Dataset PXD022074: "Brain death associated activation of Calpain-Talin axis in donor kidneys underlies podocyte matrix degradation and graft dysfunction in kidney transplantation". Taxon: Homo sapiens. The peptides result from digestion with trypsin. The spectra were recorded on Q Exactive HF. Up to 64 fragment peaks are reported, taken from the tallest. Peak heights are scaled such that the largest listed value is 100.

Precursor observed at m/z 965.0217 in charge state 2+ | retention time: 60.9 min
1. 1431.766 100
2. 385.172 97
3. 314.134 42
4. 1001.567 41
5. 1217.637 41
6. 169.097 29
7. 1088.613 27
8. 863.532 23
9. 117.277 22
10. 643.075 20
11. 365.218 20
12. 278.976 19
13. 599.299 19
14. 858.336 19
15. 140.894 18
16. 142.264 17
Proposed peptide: [Formyl]-STPAITLESPDIKYPLR (unlikely); else S[Formyl]TPAITLESPDIKYPLR (unlikely); else ST[Formyl]PAITLESPDIKYPLR (unlikely)
Positional isomers that this scan does not fully resolve.
Matched peaks for the leading candidate:
1001.57 → y8
1088.61 → y9
1217.64 → y10
1431.77 → y12
314.13 → b3
385.17 → b4
599.30 → b6
169.10 → internal-PA